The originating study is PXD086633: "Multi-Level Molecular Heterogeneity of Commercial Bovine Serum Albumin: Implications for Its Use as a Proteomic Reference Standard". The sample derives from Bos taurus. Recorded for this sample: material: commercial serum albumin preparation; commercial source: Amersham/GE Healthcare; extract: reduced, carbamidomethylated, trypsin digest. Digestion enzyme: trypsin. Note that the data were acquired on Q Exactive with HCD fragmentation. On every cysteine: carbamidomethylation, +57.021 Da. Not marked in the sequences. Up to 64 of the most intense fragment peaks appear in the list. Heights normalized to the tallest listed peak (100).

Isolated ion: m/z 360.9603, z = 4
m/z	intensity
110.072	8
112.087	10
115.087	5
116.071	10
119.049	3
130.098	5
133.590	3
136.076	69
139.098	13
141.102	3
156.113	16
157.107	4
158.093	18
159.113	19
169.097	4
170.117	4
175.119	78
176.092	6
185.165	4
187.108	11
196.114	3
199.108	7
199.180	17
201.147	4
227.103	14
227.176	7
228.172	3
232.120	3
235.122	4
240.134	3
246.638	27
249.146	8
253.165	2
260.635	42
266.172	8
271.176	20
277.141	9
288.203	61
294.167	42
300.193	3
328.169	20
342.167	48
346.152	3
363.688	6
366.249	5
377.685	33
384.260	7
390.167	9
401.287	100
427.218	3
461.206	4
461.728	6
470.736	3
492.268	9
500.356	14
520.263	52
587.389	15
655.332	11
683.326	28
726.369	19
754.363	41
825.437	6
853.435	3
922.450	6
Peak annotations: 110.072 = imm. H; 112.087 = imm. R-17; 136.076 = imm. Y; 157.107 = y1-18; 158.093 = y1-17; 175.119 = y1; 187.108 = b3-18^2; 196.114 = b3^2; 199.108 = int. PE-28; 199.180 = int. LL-28; 201.147 = y3^2; 227.103 = int. PE; 227.176 = int. LL; 260.635 = b4^2; 266.172 = a2; 271.176 = y2-17; 277.141 = b2-17; 288.203 = y2; 294.167 = b2; 300.193 = int. SVL; 342.167 = b5^2; 377.685 = b6^2; 384.260 = y3-17; 390.167 = int. PEY; 401.287 = y3; 427.218 = b7^2; 461.206 = int. PEYA; 461.728 = b8-18^2; 470.736 = b8^2; 492.268 = a4; 500.356 = y4; 520.263 = b4; 587.389 = y5; 655.332 = a5; 683.326 = b5; 726.369 = a6; 754.363 = b6; 825.437 = a7; 853.435 = b7; 922.450 = b8-18
Proposed peptides:
1) RHPEYAVSVLLR at M+1, probability 90%
2) KWPWQVSLQLR, probability 5%
Formula: C65H106N20O17 | Theoretical neutral mass: 1438.8045 Da | Order not fixed by the main ion series: R1-H2